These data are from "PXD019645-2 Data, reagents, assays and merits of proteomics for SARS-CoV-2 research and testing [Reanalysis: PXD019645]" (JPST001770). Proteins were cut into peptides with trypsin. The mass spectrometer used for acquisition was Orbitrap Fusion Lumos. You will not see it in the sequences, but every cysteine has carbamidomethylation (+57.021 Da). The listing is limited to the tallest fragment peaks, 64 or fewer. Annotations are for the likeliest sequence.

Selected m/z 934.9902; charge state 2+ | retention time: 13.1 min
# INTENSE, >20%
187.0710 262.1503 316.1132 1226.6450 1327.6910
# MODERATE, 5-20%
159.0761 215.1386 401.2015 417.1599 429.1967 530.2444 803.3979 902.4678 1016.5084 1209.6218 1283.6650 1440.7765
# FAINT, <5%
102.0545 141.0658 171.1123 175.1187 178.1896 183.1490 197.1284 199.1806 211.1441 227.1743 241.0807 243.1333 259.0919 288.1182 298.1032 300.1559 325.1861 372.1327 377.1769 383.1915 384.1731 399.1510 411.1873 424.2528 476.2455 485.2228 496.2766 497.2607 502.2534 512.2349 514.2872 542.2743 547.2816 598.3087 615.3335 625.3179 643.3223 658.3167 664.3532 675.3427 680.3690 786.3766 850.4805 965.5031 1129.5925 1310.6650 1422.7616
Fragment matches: {"175.1187": "y1", "262.1503": "y2", "377.1769": "y3", "476.2455": "y4", "547.2816": "y5", "675.3427": "y6", "803.3979": "y7", "902.4678": "y8", "1016.5084": "y9", "1129.5925": "y10", "1226.6450": "y11", "1327.6910": "y12", "664.3532": "y12++", "1440.7765": "y13", "187.0710": "b2", "316.1132": "b3", "429.1967": "b4", "643.3223": "b6", "658.3167": "y6-NH3", "786.3766": "y7-NH3", "1209.6218": "y11-NH3", "1310.6650": "y12-NH3", "1422.7616": "y13-H2O", "298.1032": "b3-H2O", "411.1873": "b4-H2O", "625.3179": "b6-H2O", "159.0761": "a2", "288.1182": "a3", "401.2015": "a4", "615.3335": "a6", "171.1123": "AV internal", "183.1490": "PL-CO internal", "197.1284": "LT-H2O internal", "199.1806": "IL-CO internal", "211.1441": "PL internal", "215.1386": "LT internal", "227.1743": "IL internal", "241.0807": "EE-H2O internal", "243.1333": "EI internal", "259.0919": "EE internal", "325.1861": "PLN internal", "424.2528": "PLNV internal", "680.3690": "PLNVQQ internal", "102.0545": "immonium E"}
Candidate: GEEILTPLNVQQAVDSR (0.99)
Precursor mass error: +1.0 ppm
Matched intensity: 86%
Cleavages seen: 15 of 16
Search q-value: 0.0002
Precursor neutral mass: 1867.966 Da
Residues whose order the peaks leave open: G1-E2